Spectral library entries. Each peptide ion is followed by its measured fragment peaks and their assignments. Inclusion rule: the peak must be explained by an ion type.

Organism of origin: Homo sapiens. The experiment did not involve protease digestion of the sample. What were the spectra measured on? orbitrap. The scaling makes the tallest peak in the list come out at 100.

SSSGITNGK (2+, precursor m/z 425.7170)
[
60.044 <56> = a1
74.061 <20> = Imm-T
84.081 <24> = Imm-K-17
129.103 <34> = y1-18
145.061 <5> = internal SG
147.077 <100> = a2
147.113 <6> = y1
157.061 <23> = b2-18
175.072 <61> = b2
187.108 <4> = y2-17
204.134 <13> = y2
215.139 <3> = internal IT
216.099 <3> = internal TN
244.092 <15> = b3-18
258.145 <6> = y5-17^2
266.658 <4> = y5^2
301.113 <5> = b4-18
301.151 <13> = y3-17
318.178 <22> = y3
329.679 <23> = y7-18^2
402.197 <14> = y4-17
416.715 <4> = prec-18^2
419.226 <92> = y4
532.311 <24> = y5
589.332 <64> = y6
659.336 <5> = y7-17
676.364 <100> = y7
763.389 <8> = y8
]
How sure: secure, 99%

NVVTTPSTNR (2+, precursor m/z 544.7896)
[
87.056 <1> = a1
173.129 <2> = internal VT-28
175.120 <7> = y1
183.113 <2> = internal VT-18
185.092 <2> = internal PS
186.124 <91> = a2
201.124 <5> = internal VT
214.119 <57> = b2
287.651 <4> = y5^2
296.160 <2> = b3-17
313.187 <17> = b3
338.176 <2> = y6^2
396.225 <3> = b4-18
414.237 <2> = b4
429.227 <1> = y8-18^2
497.274 <2> = b5-18
557.271 <7> = y5-17
574.296 <47> = y5
657.334 <4> = y6-18
658.316 <1> = y6-17
675.343 <21> = y6
758.384 <2> = y7-18
759.373 <2> = y7-17
776.391 <90> = y7
875.464 <100> = y8
]
How sure: secure, 99%

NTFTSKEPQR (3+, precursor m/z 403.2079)
[
84.044 <11> = Imm-E-18
84.081 <11> = Imm-K-17
87.056 <21> = a1
101.072 <3> = Imm-Q
102.056 <5> = Imm-E
112.088 <3> = Imm-R-17
120.081 <26> = Imm-F
161.093 <12> = internal TS-28
171.077 <13> = internal TS-18
175.120 <23> = y1
188.104 <17> = a2
189.088 <10> = internal TS
198.088 <4> = b2-18
198.124 <2> = internal PQ-28
216.099 <7> = b2
216.134 <10> = internal SK
221.129 <15> = internal TF-28
226.119 <2> = internal PQ
231.113 <11> = internal TF-18
249.124 <5> = internal TF
286.150 <3> = y2-17
303.177 <5> = y2
329.189 <7> = y5^2
363.700 <5> = y6-18^2
400.231 <100> = y3
446.224 <4> = internal TSKE
511.264 <7> = y4-18
529.274 <27> = y4
547.289 <3> = y9^2
657.372 <13> = y5
727.379 <2> = y6-17
744.401 <48> = y6
827.435 <11> = y7-18
845.447 <67> = y7
974.500 <6> = y8-18
992.521 <21> = y8
]
How sure: secure, 99%